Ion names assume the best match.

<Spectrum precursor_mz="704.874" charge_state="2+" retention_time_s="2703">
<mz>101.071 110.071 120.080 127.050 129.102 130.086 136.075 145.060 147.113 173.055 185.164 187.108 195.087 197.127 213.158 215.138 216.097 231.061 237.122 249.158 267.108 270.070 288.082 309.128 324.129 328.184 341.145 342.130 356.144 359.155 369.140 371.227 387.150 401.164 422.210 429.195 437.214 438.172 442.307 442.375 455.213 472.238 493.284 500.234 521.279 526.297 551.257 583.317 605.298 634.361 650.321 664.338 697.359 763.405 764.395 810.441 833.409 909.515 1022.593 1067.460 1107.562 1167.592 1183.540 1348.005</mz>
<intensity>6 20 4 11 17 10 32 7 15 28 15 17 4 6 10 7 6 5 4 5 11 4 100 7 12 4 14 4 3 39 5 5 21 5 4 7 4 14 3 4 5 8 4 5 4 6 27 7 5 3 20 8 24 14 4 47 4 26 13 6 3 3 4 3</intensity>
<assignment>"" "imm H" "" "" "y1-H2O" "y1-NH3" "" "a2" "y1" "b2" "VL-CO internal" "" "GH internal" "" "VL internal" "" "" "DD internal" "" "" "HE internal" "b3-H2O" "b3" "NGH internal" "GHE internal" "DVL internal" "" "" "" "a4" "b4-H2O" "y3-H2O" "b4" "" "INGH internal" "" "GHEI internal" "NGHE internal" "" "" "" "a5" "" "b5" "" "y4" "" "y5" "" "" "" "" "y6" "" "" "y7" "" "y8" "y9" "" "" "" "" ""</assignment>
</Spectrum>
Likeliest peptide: GDDVLVINGHEIK
Confidence in the match: confident, 99%
Mods: none | Elemental formula: C61H101N17O21 | Order not shown by the fragments: G1-D2, H10-I12

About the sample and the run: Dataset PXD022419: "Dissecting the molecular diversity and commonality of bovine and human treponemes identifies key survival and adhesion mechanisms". Experimental condition: material: cell pellet. The digest was prepared with trypsin. Instrument used: Q Exactive.